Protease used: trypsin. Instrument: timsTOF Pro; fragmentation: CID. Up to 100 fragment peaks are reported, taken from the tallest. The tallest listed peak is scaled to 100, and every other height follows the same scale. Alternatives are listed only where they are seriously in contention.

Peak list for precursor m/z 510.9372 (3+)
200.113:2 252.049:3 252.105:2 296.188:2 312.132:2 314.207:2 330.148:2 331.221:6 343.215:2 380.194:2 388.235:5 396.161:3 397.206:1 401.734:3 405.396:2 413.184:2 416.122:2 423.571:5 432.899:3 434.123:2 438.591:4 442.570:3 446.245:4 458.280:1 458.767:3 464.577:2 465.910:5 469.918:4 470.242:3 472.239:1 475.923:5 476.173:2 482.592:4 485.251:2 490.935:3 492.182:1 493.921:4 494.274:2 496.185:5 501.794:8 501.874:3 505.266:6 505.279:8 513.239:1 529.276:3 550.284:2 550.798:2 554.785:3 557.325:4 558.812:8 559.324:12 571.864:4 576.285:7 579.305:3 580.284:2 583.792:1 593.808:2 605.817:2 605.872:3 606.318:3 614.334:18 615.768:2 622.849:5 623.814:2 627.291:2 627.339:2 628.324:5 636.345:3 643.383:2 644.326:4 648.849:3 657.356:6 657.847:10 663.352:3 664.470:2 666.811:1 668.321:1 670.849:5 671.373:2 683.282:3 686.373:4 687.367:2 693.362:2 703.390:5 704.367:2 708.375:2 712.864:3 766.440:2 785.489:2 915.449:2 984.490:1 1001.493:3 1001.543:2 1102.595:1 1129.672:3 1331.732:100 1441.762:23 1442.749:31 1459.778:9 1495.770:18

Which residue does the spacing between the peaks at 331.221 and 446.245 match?
Measured gap 115.024 versus residue mass 115.027: a match to aspartate (D).

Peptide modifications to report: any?
No, none.

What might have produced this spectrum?
AQSQNSLVEKDRR
Estimated confidence: 0.99
Also possible: none

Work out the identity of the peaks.
y(2) 331.221, y(6)(2+) 401.734, y(3) 446.245, y(7)(2+) 458.280, y(8)(2+) 501.794, parent-NH3(3+) 505.266, internal EKDR 529.276, y(4)-NH3 557.325, y(9)(2+) 558.812, y(10)-NH3(2+) 614.334, y(10)(2+) 622.849, y(11)-H2O(2+) 657.356, y(11)-NH3(2+) 657.847, y(5)-NH3 686.373, y(5) 703.390, y(11) 1331.732, y(12)-H2O 1441.762, y(12)-NH3 1442.749, y(12) 1459.778

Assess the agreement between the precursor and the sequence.
The calculated m/z comes out at 510.9376, for an error of -0.8 ppm.

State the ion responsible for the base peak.
m/z 1331.732 is identified as y(11), representing the last 11 residues (SQNSLVEKDRR), charge 1+.